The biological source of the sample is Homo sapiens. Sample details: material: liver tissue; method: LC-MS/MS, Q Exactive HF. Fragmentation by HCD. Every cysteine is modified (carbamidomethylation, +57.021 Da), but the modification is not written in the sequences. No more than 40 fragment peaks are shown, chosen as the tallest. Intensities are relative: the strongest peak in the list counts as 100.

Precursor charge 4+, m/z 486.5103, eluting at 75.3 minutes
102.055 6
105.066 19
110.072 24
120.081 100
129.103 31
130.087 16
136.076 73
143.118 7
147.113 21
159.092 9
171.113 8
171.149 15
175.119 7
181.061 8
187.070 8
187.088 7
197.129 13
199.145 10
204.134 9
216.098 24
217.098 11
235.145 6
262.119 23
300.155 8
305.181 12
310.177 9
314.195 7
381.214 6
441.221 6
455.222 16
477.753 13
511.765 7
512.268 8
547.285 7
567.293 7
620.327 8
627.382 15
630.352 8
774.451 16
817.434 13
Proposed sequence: SQIGELYVVHHLWAYK
Probability: 0.90
Elemental formula: C93H135N23O23; Precursor mass error: +1.0 ppm; Bonds covered: 7 of 15; Protein's organism: Homo sapiens; Residues whose order the peaks leave open: S1-Q2, I3-V9, H11-L12
Matched peaks:
immonium Y: 136.076
y1-18: 129.103
immonium H: 110.072
b2: 216.098
y1: 147.113
y1-17: 130.087
y6: 817.434
y7^2: 477.753
y2: 310.177
immonium W: 159.092
int IGE: 300.155
y4: 567.293
y3: 381.214
immonium E: 102.055